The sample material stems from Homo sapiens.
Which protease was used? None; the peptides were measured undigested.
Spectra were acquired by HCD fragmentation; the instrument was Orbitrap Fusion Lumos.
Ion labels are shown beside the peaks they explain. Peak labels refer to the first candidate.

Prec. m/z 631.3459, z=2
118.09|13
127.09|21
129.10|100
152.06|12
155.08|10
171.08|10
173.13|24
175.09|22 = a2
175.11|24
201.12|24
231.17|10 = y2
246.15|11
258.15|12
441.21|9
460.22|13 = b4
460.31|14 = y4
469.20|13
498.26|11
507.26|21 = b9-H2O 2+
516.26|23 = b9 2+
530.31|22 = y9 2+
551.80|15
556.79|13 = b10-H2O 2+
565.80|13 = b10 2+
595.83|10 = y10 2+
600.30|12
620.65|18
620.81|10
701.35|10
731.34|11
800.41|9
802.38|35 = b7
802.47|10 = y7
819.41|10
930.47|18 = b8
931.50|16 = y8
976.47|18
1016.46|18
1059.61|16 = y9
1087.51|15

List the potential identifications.
- AMKEENVKTVL	0.99

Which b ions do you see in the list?
b4, b7, b8, b9 and b10.